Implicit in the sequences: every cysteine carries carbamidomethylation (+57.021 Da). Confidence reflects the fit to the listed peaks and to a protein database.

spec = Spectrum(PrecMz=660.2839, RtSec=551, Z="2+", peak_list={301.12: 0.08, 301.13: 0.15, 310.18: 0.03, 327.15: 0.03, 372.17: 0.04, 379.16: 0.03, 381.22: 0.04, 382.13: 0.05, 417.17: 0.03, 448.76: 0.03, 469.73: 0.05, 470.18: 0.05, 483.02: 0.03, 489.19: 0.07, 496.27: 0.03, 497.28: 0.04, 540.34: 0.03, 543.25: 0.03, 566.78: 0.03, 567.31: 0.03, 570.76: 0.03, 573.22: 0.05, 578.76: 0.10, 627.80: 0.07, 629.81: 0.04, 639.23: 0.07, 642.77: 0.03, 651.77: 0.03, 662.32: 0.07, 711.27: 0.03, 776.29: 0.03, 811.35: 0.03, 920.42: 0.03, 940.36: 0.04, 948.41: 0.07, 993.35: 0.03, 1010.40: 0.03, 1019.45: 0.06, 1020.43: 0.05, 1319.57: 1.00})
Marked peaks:
- 310.18: y2 +YK
- 381.22: y3 +A
- 811.35: y7
- 948.41: y8 +H
- 1019.45: y9 +A
- 578.76: y10(2+) +H
- 301.13: b2 +YH
- 372.17: b3 +A
- 470.18: b8(2+)
- 1010.40: b9 +A
- 651.77: precursor-17(2+)
- 1319.57: precursor
Top candidate: YHAHDEAN[+0.9840]AYK [very likely, 95%]
Formula: C58H78N16O20 | Precursor mass error: -3.5 ppm | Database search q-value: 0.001 | Precursor neutral mass: 1318.553 Da

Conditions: The biological material was derived from Caulobacter vibrioides NA1000. Recorded for this sample: strain: NA1000; medium: PYE. The proteins were cleaved with trypsin. Instrument of acquisition: timsTOF Pro.